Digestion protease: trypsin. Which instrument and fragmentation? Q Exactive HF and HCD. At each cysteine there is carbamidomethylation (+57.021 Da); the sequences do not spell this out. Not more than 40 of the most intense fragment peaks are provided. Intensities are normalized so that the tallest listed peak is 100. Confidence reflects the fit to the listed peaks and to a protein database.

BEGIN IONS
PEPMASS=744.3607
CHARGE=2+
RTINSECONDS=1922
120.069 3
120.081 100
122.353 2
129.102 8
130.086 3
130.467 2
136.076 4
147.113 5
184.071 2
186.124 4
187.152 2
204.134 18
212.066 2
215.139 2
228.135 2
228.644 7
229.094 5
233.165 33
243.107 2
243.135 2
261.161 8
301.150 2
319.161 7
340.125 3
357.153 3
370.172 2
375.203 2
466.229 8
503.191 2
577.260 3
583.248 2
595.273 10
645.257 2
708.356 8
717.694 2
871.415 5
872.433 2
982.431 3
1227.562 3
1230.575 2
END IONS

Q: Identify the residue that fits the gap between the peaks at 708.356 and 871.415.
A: With a residue mass of 163.063, tyrosine (Y) matches the gap of 163.059.

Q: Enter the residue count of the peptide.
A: The peptide has 12 residues.

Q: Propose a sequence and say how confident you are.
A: FLNNQYIEFDGK
Estimated probability: 99%

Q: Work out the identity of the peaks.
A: imm. F = 120.081, y1-H2O = 129.102, y1-NH3 = 130.086, imm. Y = 136.076, y1 = 147.113, y2-H2O = 186.124, y2 = 204.134, internal IE-CO = 215.139, internal LN = 228.135, internal NN = 229.094, a2 = 233.165, internal NQ = 243.107, internal IE = 243.135, b2 = 261.161, y3-H2O = 301.150, y3 = 319.161, internal NNQ = 357.153, b3 = 375.203, y4 = 466.229, y5-H2O = 577.260, y5 = 595.273, y6 = 708.356, y7 = 871.415, y10 = 1227.562

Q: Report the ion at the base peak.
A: The peak at m/z 120.081 is the ion imm. F, which here means the immonium ion of phenylalanine.